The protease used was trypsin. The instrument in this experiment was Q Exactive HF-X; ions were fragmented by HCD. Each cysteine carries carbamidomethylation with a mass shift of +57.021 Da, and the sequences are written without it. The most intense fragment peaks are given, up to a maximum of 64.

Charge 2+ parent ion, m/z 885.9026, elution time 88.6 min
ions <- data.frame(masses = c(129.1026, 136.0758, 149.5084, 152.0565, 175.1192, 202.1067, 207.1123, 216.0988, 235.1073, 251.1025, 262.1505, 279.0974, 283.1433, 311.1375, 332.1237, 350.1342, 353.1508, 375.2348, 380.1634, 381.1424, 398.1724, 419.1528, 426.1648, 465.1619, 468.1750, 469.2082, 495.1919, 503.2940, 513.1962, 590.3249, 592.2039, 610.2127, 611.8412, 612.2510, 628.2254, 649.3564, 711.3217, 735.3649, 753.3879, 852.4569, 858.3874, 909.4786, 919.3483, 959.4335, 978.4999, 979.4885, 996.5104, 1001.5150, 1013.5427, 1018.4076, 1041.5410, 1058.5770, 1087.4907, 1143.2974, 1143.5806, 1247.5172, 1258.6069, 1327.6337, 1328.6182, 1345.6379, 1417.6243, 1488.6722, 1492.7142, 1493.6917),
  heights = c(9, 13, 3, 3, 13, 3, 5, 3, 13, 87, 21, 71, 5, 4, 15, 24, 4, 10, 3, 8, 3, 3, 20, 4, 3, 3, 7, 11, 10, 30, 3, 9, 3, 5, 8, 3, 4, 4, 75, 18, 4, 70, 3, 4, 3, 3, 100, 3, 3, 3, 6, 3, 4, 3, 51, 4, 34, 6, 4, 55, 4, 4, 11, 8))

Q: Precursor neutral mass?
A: 1769.791 Da, the result of (m/z minus 1.00728) times 2.

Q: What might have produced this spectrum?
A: DYFSDFSGVYSQISR - 0.99

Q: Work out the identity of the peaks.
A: y9 = 996.5104, a2 = 251.1025, y6 = 753.3879, b2 = 279.0974, y8 = 909.4786, y12 = 1345.6379, y10 = 1143.5806, y11 = 1258.6069, y5 = 590.3249, internal FSD = 350.1342, y2 = 262.1505, b3 = 426.1648, y7 = 852.4569, internal FSD-H2O = 332.1237, Imm-Y = 136.0758, internal FS = 235.1073, y1 = 175.1192, y13 = 1492.7142, y4 = 503.2940, y3 = 375.2348, b4 = 513.1962, b5-H2O = 610.2127, b5 = 628.2254, b4-H2O = 495.1919, y12-H2O = 1327.6337, internal FS-CO = 207.1123, internal YF-CO = 283.1433, y12-NH3 = 1328.6182, internal YF = 311.1375, internal SQ = 216.0988, a3 = 398.1724, y9-H2O = 978.4999, y9-NH3 = 979.4885, b9 = 1018.4076, b8 = 919.3483

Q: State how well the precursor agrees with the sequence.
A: Theory gives m/z 885.9021; the error is then +0.5 ppm.

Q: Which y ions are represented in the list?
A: y1, y2, y3, y4, y5, y6, y7, y8, y9, y10, y11, y12 and y13.